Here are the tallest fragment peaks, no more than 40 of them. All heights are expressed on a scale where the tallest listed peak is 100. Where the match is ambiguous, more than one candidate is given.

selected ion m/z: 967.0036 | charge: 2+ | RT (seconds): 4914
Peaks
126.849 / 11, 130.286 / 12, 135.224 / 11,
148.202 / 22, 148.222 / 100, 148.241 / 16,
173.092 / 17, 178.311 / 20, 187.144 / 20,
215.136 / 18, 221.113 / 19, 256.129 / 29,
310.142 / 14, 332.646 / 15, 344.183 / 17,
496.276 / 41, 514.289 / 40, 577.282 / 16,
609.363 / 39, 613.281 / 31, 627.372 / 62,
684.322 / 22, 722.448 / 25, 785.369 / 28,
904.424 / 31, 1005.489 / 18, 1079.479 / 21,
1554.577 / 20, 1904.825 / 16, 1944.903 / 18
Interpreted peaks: 221.11 -> y2 +TT | 577.28 -> y6 | 904.42 -> y9 +PTE | 1005.49 -> y10 +T | 215.14 -> b2 +TI | 344.18 -> b3 +E | 514.29 -> b5 +LG | 627.37 -> b6 +I | 496.28 -> b5-H2O | 609.36 -> b6-H2O | 722.45 -> b7-H2O | 187.14 -> a2 | 173.09 -> int AT | 613.28 -> int PTEEGV
Peptide call: TIELGIISTTPTEEGVATT
Match confidence: 0.90
Formula: C83H141N19O33 | Matched intensity: 51% | Cleavages seen: 8 of 18 | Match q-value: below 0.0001

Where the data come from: Species listed for the study: Yarrowia lipolytica and Rhodotorula toruloides. Experimental condition: strain: IFO0880; material: cells; method: label-free data-dependent acquisition, Orbitrap Fusion Lumos. Digestion of the proteins employed trypsin. Fragmentation: HCD.